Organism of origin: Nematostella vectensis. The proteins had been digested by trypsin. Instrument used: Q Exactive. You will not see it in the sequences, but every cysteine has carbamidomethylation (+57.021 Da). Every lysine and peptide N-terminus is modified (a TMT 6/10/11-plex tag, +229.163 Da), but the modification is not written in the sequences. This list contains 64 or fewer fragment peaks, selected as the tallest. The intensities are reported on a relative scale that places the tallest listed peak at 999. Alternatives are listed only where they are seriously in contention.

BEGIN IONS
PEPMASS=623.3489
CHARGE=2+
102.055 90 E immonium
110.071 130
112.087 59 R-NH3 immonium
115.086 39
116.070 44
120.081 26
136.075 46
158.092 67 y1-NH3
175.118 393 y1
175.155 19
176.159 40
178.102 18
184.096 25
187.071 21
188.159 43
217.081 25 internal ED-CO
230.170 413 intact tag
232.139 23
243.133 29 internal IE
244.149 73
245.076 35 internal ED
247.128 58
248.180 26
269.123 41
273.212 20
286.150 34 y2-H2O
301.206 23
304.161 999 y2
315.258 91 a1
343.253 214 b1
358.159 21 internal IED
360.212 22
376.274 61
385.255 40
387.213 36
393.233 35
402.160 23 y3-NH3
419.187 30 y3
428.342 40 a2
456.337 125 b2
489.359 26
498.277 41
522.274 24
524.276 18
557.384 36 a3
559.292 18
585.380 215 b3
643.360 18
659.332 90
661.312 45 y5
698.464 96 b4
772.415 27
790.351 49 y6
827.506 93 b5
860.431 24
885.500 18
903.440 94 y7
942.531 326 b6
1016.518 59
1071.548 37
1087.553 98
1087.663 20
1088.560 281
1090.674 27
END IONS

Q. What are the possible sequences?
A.
#1 LIEIEDER	firm, 99%

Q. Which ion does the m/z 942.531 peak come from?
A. m/z 942.531 is due to b6, that is, the first 6 residues (LIEIED), charge 1+.